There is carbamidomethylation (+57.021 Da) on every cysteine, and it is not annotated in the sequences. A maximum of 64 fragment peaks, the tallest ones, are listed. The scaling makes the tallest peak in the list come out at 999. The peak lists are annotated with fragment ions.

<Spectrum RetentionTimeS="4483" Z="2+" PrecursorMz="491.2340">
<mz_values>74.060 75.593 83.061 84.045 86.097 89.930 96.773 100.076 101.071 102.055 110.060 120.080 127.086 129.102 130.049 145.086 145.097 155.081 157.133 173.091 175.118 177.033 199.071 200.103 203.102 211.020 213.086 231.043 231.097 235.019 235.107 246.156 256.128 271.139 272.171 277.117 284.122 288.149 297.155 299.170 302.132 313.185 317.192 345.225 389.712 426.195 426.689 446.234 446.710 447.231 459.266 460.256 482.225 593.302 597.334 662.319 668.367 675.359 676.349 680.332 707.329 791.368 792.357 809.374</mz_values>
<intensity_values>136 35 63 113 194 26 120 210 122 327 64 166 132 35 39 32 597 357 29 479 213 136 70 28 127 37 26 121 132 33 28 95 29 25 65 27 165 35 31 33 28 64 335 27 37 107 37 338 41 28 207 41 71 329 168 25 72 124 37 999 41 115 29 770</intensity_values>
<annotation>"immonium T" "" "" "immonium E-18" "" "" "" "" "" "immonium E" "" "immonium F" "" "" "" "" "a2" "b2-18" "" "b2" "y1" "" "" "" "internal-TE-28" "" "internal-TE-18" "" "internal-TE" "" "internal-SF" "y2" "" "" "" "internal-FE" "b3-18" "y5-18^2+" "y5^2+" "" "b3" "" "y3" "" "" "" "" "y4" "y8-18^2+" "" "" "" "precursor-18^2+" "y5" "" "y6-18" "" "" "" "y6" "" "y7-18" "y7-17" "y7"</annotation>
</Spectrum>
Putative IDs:
#1 ATESFEAAR (99%)
Modified residues: none | Calculated monoisotopic mass: 980.4563 Da | Matched intensity: 70% | Backbone bonds with an ion: 7 of 8 | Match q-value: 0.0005 | Precursor neutral mass: 980.453 Da | Stretches of unproven order: A1-T2

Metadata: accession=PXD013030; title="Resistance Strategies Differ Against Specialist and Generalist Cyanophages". Sample details: organism: Synechococcus; treatment: cyanophage infection. Cleavage enzyme: trypsin. Instrument = Q Exactive; fragmentation = HCD.